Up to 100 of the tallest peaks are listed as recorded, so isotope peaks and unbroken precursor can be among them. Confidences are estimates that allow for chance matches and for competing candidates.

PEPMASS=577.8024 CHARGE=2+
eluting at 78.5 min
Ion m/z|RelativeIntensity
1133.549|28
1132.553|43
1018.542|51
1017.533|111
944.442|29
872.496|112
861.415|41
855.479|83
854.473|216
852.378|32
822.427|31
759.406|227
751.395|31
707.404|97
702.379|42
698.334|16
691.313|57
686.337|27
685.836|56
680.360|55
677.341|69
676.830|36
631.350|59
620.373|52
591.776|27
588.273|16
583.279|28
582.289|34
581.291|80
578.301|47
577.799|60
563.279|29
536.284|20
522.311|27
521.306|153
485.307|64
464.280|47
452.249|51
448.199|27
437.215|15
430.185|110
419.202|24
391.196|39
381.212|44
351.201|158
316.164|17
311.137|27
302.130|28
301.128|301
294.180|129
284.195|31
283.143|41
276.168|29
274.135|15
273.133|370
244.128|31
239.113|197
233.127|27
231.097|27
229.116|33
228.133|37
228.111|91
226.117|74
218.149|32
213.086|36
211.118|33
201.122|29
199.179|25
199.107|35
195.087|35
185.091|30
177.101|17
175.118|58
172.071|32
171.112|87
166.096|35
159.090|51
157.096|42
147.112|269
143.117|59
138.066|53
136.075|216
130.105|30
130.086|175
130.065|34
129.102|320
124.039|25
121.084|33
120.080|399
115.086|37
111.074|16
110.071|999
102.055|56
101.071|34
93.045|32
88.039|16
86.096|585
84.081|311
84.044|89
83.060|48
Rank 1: HYFSVGLGFK [confident, 99%]
Mods: none
Elemental formula: C57H79N13O13
Theoretical neutral mass: 1153.5920 Da
Explained intensity: 70%
Bonds covered: 9 of 9
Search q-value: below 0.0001
Protein match: Small ribosomal subunit protein uS17 (MEDL_13170, A0A8S3QVD1)
Precursor neutral mass: 1153.590 Da
Residues whose order the peaks leave open: none
Peak annotations:
147.112 → y1
294.180 → y2
351.201 → y3
464.280 → y4
521.306 → y5
620.373 → y6
707.404 → y7
854.473 → y8
1017.533 → y9
301.128 → b2
448.199 → b3
691.313 → b6
861.415 → b8
129.102 → y1-H2O
130.086 → y1-NH3
276.168 → y2-H2O
430.185 → b3-H2O
273.133 → a2
577.799 → prec^2+
143.117 → internal GL-CO
157.096 → internal VG
171.112 → internal GL
226.117 → internal SVG-H2O
228.133 → internal GLG
244.128 → internal SVG
283.143 → internal YF-CO
311.137 → internal YF
391.196 → internal FSVG
84.081 → imm K-NH3
86.096 → imm L/I
110.071 → imm H
120.080 → imm F
136.075 → imm Y
111.074 → imm H isotope
121.084 → imm F isotope
130.105 → y1-H2O isotope
274.135 → a2 isotope
302.130 → b2 isotope
522.311 → y5 isotope
578.301 → prec^2+ isotope
855.479 → y8 isotope
1018.542 → y9 isotope

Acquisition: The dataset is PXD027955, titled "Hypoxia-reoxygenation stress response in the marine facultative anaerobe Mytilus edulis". Species sampled: Mytilus edulis. Digestion: trypsin. Spectra were acquired on Q Exactive.